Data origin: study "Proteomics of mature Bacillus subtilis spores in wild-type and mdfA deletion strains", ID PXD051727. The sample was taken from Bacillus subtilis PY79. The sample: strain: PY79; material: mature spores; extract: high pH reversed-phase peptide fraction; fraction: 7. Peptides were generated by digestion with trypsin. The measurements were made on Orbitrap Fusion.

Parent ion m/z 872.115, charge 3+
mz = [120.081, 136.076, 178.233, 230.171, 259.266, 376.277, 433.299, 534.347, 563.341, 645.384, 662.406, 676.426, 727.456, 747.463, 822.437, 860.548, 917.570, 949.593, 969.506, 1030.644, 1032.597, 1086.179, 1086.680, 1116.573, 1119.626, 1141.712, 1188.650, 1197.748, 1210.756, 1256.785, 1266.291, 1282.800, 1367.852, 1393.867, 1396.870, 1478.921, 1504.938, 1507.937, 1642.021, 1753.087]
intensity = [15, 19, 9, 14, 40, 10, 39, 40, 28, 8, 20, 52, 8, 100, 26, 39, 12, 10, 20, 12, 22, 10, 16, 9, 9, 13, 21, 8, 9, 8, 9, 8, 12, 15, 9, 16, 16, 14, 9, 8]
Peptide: [+229.1629]-FSVLALGDSSYEFFC[+57.0215]QTGK[+229.1629] (99%)
PTMs: a TMT 6/10/11-plex tag on the N-terminus, carbamidomethylation on C15 and a TMT 6/10/11-plex tag on K19
Molecular formula: C114[13C]8H182N24[15N]2O35S
Calculated monoisotopic mass: 2613.3191 Da
Backbone bonds with an ion: 14 of 18
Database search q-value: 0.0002
Order not fixed by the main ion series: F1-V3, S10-E12
Peaks accounted for:
120.081  immonium F
136.076  immonium Y
230.171  tag ion
376.277  y1
433.299  y2
534.347  y3
563.341  b3
645.384  y4-17
662.406  y4
676.426  b4
747.463  b5
822.437  y5
860.548  b6
917.570  b7
969.506  y6
1032.597  b8
1116.573  y7
1119.626  b9
1188.650  b10-18